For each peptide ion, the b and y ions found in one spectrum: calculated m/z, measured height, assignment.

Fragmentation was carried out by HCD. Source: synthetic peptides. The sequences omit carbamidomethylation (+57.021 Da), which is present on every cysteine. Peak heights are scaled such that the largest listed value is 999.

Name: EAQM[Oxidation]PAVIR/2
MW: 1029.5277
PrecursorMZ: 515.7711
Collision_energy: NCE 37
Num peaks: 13
175.119 139 y1
201.087 17 b2
278.184 80 y5²⁺
288.203 95 y2
329.146 75 b3
351.702 11 y6²⁺
387.271 66 y3
415.731 3 y7²⁺
458.309 67 y4
476.181 6 b4
555.361 999 y5
702.397 94 y6
830.455 22 y7

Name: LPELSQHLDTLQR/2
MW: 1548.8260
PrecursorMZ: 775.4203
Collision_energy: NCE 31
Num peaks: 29
175.119 132 y1
211.144 130 b2
303.178 47 y2
340.187 422 b3
416.262 44 y3
441.743 69 y7²⁺
453.271 73 b4
505.773 18 y8²⁺
517.309 310 y4
540.303 44 b5
549.289 112 y9²⁺
605.831 248 y10²⁺
632.336 243 y5
668.361 38 b6
670.352 131 y11²⁺
718.878 999 y12²⁺
745.420 286 y6
805.420 86 b7
882.479 465 y7
918.504 37 b8
1010.538 174 y8
1033.531 79 b9
1097.570 494 y9
1134.579 26 b10
1210.654 178 y10
1247.663 15 b11
1339.696 180 y11
1375.722 30 b12
1436.749 36 y12

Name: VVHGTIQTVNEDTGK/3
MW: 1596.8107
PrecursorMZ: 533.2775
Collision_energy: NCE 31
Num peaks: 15
147.113 183 y1
204.134 50 y2
305.182 177 y3
336.203 74 b3
368.211 88 b7²⁺
381.685 69 y7²⁺
420.209 103 y4
494.272 154 b5
549.251 120 y5
607.356 209 b6
663.294 999 y6
735.415 140 b7
762.363 228 y7
836.462 186 b8
863.411 334 y8

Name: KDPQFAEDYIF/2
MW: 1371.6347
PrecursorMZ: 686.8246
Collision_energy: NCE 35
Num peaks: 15
166.086 999 y1
244.129 184 b2
279.170 246 y2
308.658 20 b5²⁺
344.177 46 b6²⁺
408.698 27 b7²⁺
466.211 44 b8²⁺
469.241 166 b4
547.743 22 b9²⁺
616.309 207 b5
687.346 308 b6
816.389 181 b7
931.416 913 b8
1094.479 635 b9
1207.563 65 b10

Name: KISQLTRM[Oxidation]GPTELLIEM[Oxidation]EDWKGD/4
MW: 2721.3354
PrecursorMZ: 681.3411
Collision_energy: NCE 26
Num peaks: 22
134.045 88 y1
191.066 93 y2
319.161 148 y3
448.676 93 y7²⁺
491.269 41 b13³⁺
505.241 84 y4
513.198 79 y8²⁺
528.964 28 b14³⁺
564.813 23 b10²⁺
569.740 62 y9²⁺
620.267 102 y5
679.858 385 b12²⁺
736.401 744 b13²⁺
749.310 121 y6
792.943 999 b14²⁺
849.485 363 b15²⁺
896.345 165 y7
914.006 162 b16²⁺
987.524 32 b17²⁺
1025.388 132 y8
1109.558 38 b19²⁺
1138.472 37 y9

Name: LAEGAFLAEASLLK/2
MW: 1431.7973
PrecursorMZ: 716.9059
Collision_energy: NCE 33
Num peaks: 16
147.113 620 y1
185.128 999 b2
260.197 148 y2
314.171 160 b3
371.193 150 b4
460.313 138 y4
531.350 121 y5
589.298 144 b6
660.393 405 y6
731.430 932 y7
844.514 823 y8
991.582 812 y9
1062.619 261 y10
1119.641 527 y11
1248.683 406 y12
1319.721 211 y13

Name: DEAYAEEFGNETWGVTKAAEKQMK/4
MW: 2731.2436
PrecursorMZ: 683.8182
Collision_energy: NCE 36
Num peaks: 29
136.075 671 immonium Y
147.113 448 y1
245.077 999 b2
278.153 87 y2
316.114 482 b3
406.212 75 y3
467.263 32 y8²⁺
479.177 55 b4
517.787 55 y9²⁺
534.307 79 y4
550.214 52 b5
567.321 73 y10²⁺
574.294 29 y15³⁺
595.832 166 y11²⁺
663.349 54 y5
688.871 187 y12²⁺
734.387 81 y6
739.395 195 y13²⁺
803.917 91 y14²⁺
805.424 144 y7
860.938 80 y15²⁺
889.449 243 y16²⁺
933.519 79 y8
962.983 147 y17²⁺
1027.504 75 y18²⁺
1034.566 81 y9
1092.026 53 y19²⁺
1127.544 45 y20²⁺
1190.656 74 y11

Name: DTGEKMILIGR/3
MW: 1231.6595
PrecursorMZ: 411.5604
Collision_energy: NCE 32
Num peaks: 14
175.119 470 y1
217.082 133 b2
232.140 445 y2
345.224 999 y3
403.146 120 b4
415.768 74 y7²⁺
458.309 841 y4
508.800 46 y9²⁺
531.241 78 b5
571.393 476 y5
662.281 352 b6
702.433 375 y6
775.365 215 b7
830.528 68 y7

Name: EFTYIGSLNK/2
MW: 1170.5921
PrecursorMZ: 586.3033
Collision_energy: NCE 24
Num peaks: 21
147.113 27 y1
261.156 63 y2
277.118 142 b2
316.192 4 y6²⁺
374.240 33 y3
378.166 63 b3
397.724 40 y7²⁺
448.248 63 y8²⁺
461.272 68 y4
518.293 999 y5
521.782 18 y9²⁺
541.229 33 b4
631.377 510 y6
654.313 19 b5
711.335 3 b6
794.441 244 y7
798.367 2 b7
895.488 334 y8
911.451 1 b8
1025.494 2 b9
1042.557 8 y9

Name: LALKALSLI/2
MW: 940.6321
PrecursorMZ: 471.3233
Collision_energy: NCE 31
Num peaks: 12
132.102 999 y1
185.128 353 b2
245.186 242 y2
298.213 115 b3
426.307 146 b4
497.345 238 b5
610.429 183 b6
644.434 116 y6
697.461 698 b7
757.518 282 y7
810.545 223 b8
828.555 100 y8

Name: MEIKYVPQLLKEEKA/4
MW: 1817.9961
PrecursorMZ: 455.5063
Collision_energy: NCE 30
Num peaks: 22
218.150 73 y2
261.090 228 b2
347.193 61 y3
352.541 195 y9³⁺
374.174 65 b3
415.753 37 y7²⁺
476.235 61 y4
479.782 66 y8²⁺
482.617 67 y12³⁺
502.269 65 b4
520.312 83 y13³⁺
528.308 999 y9²⁺
563.326 51 y14³⁺
577.843 59 y10²⁺
604.330 159 y5
659.374 50 y11²⁺
665.333 166 b5
717.414 110 y6
723.422 69 y12²⁺
764.401 40 b6
830.498 148 y7
1055.609 51 y9

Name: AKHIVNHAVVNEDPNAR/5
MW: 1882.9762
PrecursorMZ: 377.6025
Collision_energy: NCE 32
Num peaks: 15
175.119 523 y1
200.139 85 b2
229.130 334 y4²⁺
246.156 304 y2
291.168 26 b8³⁺
360.199 450 y3
400.730 288 b7²⁺
436.248 877 b8²⁺
450.282 40 b4
457.252 999 y4
485.783 755 b9²⁺
535.317 230 b10²⁺
592.338 103 b11²⁺
774.400 31 y14²⁺
871.490 44 b8

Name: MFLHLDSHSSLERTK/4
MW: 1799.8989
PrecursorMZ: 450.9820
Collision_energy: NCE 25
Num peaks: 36
147.113 50 y1
202.634 9 y3²⁺
216.134 25 y5³⁺
248.160 7 y2
265.133 6 b4²⁺
279.116 77 b2
319.842 24 y8³⁺
323.698 14 y5²⁺
348.853 147 y9³⁺
367.214 15 y6²⁺
379.189 10 b6²⁺
387.195 9 y10³⁺
392.200 9 b3
404.262 22 y3
410.730 104 y7²⁺
424.890 42 y11³⁺
470.576 422 y12³⁺
479.259 39 y8²⁺
491.234 13 b8²⁺
508.271 473 y13³⁺
518.589 6 b13³⁺
522.775 126 y9²⁺
529.259 20 b4
533.304 42 y4
534.750 6 b9²⁺
557.293 999 y14³⁺
580.289 100 y10²⁺
636.831 233 y11²⁺
646.388 54 y5
705.360 205 y12²⁺
733.420 68 y6
757.370 37 b6
761.902 7 y13²⁺
820.452 74 y7
844.402 6 b7
1159.570 6 y10